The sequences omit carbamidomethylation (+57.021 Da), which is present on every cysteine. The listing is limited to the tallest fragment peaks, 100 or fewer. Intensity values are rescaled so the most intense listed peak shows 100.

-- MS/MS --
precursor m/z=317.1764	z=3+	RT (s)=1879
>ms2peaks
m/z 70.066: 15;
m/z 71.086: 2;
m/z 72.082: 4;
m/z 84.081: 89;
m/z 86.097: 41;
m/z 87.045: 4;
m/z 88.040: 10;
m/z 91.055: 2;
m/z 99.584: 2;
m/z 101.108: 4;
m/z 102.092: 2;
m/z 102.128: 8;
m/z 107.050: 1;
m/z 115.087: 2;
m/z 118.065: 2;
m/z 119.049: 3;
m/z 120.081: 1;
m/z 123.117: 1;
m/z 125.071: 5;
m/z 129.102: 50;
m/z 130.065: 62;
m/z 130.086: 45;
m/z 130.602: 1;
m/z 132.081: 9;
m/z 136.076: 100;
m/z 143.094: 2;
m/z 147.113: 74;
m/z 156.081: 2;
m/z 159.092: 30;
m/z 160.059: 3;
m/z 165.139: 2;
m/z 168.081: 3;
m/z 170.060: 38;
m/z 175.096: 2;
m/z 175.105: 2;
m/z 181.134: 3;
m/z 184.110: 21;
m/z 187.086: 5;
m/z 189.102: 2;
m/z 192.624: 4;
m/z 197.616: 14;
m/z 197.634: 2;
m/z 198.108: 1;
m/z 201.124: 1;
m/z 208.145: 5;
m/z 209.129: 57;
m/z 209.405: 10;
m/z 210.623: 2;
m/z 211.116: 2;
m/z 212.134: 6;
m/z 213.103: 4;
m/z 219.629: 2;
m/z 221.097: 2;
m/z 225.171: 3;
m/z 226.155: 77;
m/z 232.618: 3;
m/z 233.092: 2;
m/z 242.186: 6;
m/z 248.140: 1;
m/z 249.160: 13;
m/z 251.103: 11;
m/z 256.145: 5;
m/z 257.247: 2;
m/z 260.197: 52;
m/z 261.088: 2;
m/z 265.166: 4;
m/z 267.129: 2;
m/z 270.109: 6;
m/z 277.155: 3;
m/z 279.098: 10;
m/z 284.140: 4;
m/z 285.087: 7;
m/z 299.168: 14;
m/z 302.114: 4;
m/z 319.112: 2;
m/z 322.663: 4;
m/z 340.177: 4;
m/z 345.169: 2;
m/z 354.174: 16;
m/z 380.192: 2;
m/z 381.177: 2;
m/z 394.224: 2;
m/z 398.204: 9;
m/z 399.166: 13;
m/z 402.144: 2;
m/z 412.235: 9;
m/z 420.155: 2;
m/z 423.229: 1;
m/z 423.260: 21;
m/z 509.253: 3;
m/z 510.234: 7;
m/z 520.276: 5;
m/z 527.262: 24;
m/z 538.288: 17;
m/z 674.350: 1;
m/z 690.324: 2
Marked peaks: {"immonium Y": 136.076, "immonium K-NH3": 84.081, "b2": 226.155, "y1": 147.113, "b2-NH3": 209.129, "y2": 260.197, "y1-H2O": 129.102, "y1-NH3": 130.086, "immonium L/I": 86.097, "immonium W": 159.092, "b4": 527.262, "y3": 423.260, "y4": 538.288, "y5-NH3++": 354.174, "immonium P": 70.066, "b3-H2O++": 197.616, "PWD internal": 399.166, "YL-CO internal": 249.160, "DY-CO internal": 251.103, "DY internal": 279.098, "immonium D": 88.040, "b3": 412.235, "b4-NH3": 510.234, "y2-H2O": 242.186, "y3++": 212.134, "y4-H2O": 520.276, "PW-CO internal": 256.145, "b2-H2O": 208.145, "WD internal": 302.114, "PW internal": 284.140, "a1": 101.108, "b4-H2O": 509.253, "YL internal": 277.155, "b3-H2O": 394.224, "b5": 690.324, "y2++": 130.602, "b3-NH3++": 198.108}
Candidates, best first:
- KPWDYLK (high)
Chemical formula: C47H68N10O11
Calculated monoisotopic mass: 948.5069 Da
Error: +0.5 ppm
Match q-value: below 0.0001
Protein: ABC transporter substrate-binding protein (H16_A3660, Q0K5K4)
Protein positions: 372-378
Organism: Cupriavidus necator
Order not shown by the fragments: K1-P2

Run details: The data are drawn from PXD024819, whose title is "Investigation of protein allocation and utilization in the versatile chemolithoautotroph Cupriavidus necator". Organism(s): Cupriavidus necator H16. Proteolysis was carried out with trypsin. Fragmentation was carried out by HCD, with Q Exactive HF as the instrument.